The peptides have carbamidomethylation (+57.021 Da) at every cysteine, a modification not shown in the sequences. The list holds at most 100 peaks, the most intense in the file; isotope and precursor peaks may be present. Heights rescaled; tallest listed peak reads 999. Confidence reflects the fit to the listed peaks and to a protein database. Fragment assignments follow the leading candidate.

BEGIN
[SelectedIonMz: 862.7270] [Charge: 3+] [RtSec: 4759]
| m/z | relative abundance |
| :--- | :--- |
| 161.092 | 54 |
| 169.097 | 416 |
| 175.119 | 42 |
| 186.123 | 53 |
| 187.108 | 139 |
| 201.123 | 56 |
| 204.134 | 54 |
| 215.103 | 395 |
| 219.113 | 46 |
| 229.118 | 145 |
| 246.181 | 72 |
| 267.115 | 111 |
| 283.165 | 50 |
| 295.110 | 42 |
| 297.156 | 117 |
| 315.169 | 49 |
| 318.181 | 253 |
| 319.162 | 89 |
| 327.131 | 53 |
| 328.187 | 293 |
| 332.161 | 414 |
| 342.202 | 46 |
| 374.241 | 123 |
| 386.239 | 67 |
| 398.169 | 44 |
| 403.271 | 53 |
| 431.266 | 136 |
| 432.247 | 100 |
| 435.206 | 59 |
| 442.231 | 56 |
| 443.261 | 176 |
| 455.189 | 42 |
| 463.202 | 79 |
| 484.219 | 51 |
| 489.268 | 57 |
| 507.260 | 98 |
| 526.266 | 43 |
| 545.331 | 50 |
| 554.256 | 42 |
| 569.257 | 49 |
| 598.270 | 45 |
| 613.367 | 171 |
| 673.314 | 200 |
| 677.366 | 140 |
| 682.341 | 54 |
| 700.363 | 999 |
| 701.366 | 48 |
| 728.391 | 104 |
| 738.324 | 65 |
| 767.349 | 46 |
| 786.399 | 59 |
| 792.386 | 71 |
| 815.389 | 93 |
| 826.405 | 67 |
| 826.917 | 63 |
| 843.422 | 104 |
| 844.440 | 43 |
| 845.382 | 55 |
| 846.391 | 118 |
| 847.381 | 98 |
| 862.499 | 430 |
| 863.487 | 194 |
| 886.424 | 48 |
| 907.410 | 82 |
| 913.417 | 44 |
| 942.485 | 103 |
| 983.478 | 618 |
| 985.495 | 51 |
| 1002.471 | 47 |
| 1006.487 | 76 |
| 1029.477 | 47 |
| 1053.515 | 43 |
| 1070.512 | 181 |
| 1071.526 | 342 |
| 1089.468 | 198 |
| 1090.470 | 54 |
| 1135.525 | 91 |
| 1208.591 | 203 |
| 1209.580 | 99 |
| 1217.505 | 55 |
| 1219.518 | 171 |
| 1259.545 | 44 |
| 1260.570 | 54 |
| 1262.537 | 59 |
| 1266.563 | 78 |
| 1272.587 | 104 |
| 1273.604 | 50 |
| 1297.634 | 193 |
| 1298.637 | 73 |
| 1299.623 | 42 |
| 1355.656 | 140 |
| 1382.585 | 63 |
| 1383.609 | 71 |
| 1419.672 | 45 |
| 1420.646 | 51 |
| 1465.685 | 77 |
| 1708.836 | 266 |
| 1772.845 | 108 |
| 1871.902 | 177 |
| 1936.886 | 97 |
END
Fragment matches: {"246.181": "y2", "507.260": "y5", "677.366": "y7", "792.386": "y8", "907.410": "y9", "1006.487": "y10", "1135.525": "y11", "1272.587": "y12", "1419.672": "y13", "1772.845": "y17", "386.239": "y4-CH4SO", "443.261": "y5-CH4SO", "613.367": "y7-CH4SO", "728.391": "y8-CH4SO", "843.422": "y9-CH4SO", "942.485": "y10-CH4SO", "1071.526": "y11-CH4SO", "1208.591": "y12-CH4SO", "1355.656": "y13-CH4SO", "1708.836": "y17-CH4SO", "1871.902": "y18-CH4SO", "161.092": "a2"}
Peptide call: STPAYMYGPAQFHEVDDGIGGM[+15.9949]VK (confidence 0.90)
Modifications: oxidation on M22 | Elemental formula: C114H168N28O37S2 | Calculated mass: 2585.1567 Da | Precursor error: +1.0 ppm | Intensity explained: 23% | Source protein: DJ-1/PfpI domain-containing protein (g.25156, A0A1B6FG62) | Observed mass: 2585.159 Da | Residues the ladder does not order: S1-Y7, G8-Q11, G18-I19, G20-M22, V23-K24

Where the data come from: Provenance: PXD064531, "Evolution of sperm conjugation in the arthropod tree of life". The sample: organism: Cuerna striata; material: spermatostyles (pooled from several males); extract: SDS-PAGE gel slice, in-gel tryptic digest; fraction: gel slice 4. Digest: trypsin. Acquired on Orbitrap Fusion Lumos.